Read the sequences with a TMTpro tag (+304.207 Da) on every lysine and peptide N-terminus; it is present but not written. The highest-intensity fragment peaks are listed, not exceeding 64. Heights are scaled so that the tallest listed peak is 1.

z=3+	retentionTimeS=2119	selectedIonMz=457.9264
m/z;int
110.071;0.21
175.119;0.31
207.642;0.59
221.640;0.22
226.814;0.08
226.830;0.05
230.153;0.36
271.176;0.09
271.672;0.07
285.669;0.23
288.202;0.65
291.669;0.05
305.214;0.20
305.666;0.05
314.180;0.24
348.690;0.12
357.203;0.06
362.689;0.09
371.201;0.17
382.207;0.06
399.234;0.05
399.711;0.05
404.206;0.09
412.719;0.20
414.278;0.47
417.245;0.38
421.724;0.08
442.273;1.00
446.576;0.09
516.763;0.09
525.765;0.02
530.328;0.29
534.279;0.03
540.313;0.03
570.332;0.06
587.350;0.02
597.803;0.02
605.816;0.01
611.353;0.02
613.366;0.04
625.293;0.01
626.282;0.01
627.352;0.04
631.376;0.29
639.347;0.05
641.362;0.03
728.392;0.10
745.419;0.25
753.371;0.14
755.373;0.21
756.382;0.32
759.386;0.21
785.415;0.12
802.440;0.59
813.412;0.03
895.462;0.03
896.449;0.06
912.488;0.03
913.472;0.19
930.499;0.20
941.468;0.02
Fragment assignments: b1 = 442.273, y2 = 288.202, y7 = 802.440, a1 = 414.278, y3 = 417.245, y1 = 175.119, y4 = 530.328, y5 = 631.376, y6 = 745.419, b3^2 = 314.180, b2^2 = 285.669, b1^2 = 221.640, imm. H = 110.071, whole tag = 305.214, b5-18^2 = 412.719, y8 = 930.499, y8-17 = 913.472, b4^2 = 371.201, y7-17 = 785.415, y6-17 = 728.392, b4-17^2 = 362.689, y2-17 = 271.176, b5^2 = 421.724, b2 = 570.332, b3-17^2 = 305.666, y3-18 = 399.234, b3 = 627.352, y5-18 = 613.366, b7-17^2 = 534.279, y8-18 = 912.488
Assignment: HQGNTIEIR (99%)
PTMs: only the fixed ones; Elemental formula: C52[13C]7H99N17[15N]2O18; Calculated monoisotopic mass: 1370.7591 Da; Measured neutral mass: 1370.757 Da; Order not fixed by the main ion series: none

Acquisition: The digest was prepared with trypsin. The spectra were recorded on Orbitrap Fusion Lumos.